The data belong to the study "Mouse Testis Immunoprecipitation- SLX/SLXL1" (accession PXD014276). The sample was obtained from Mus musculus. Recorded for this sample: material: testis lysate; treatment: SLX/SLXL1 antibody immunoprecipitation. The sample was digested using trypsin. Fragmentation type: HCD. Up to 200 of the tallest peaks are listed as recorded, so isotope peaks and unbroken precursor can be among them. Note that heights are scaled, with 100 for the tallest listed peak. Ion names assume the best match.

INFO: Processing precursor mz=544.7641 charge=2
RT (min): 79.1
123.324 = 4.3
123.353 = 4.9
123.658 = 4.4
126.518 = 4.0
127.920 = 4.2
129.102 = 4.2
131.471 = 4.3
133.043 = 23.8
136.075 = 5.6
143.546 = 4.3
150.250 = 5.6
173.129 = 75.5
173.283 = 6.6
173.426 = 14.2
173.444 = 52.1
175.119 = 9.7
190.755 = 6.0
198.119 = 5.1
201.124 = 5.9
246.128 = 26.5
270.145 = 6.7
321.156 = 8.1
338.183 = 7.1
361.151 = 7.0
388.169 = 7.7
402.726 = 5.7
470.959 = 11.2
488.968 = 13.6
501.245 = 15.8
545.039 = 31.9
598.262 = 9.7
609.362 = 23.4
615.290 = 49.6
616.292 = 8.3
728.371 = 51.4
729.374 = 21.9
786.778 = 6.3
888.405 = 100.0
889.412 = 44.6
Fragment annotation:
175.119 y1 +R
338.183 y2 +Y
501.245 y3 +Y
615.290 y4 +N
728.371 y5 +L
888.405 y6 +C[Carbamidomethyl]
201.124 b2 +SL
361.151 b3 +C[Carbamidomethyl]
321.156 y2-17
598.262 y4-17
173.129 a2
133.043 immonium C(cam)
136.075 immonium Y
616.292 y4+i
729.374 y5+i
889.412 y6+i
Candidate peptides:
1. SLC[Carbamidomethyl]LNYYR	high
Mods: carbamidomethylation on C3 | Formula: C48H73N13O14S | Calculated mass: 1087.5121 Da | Precursor error: +1.5 ppm | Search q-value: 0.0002 | Species: Mus musculus | Measured neutral mass: 1087.514 Da